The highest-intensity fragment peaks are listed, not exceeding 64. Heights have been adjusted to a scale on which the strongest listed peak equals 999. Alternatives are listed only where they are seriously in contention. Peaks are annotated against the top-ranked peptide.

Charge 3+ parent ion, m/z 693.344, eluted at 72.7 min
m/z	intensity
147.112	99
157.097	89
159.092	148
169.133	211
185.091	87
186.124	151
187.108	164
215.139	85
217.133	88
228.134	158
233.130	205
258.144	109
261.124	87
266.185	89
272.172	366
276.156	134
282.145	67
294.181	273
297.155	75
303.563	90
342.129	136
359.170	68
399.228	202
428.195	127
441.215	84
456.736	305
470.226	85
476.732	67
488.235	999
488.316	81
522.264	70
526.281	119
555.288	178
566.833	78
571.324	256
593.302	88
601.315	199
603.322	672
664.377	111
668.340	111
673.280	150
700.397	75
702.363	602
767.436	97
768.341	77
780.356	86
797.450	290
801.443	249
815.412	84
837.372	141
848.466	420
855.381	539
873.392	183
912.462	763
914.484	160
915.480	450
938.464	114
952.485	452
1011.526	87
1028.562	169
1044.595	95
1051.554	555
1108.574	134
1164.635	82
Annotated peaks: y(1) +K = 147.11, y(2) +F = 294.18, y(3) +M[+15.9949] = 441.22, y(5) +NL = 668.34, y(6) +F = 815.41, y(7) +P = 912.46, y(7)^2 = 456.74, y(8) +V = 1011.53, y(9) +P = 1108.57, y(10)^2 +P = 603.32, b(2) +SP = 185.09, b(7) = 673.28, b(9) +LS = 873.39, y(7)-CH4SO = 848.47, y(10)-CH4SO^2 = 571.32, y(17)-H2O^2 = 938.46, b(8)-H2O = 768.34, b(9)-H2O = 855.38, a(2) = 157.10, a(3) = 258.14, SPP internal = 282.15, PFN internal = 359.17, PVPFN internal = 555.29
Leading candidate: SPTTGNDLSPPVPFNLM[+15.9949]FK
Confidence in the match: almost certain, 99%
Share of listed intensity explained: 38%
Bond coverage: 11 of 18
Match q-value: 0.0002
Observed mass: 2077.010 Da
Looks chimeric with: GIDIHGVPYVINVTLPDEK (3+), giving y(2) = 276.16, y(4) = 488.24, b(6) = 593.30, y(5) = 601.32, y(6) = 702.36, y(8) = 915.48, b(9) = 952.49, y(9) = 1028.56, b(10) = 1051.55, b(11) = 1164.64

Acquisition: Material from Bos taurus was analysed. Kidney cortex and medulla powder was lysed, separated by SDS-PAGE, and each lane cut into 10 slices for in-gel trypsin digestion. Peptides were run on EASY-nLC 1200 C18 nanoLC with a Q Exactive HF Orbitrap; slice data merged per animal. The digestion used trypsin. The instrument was Q Exactive HF.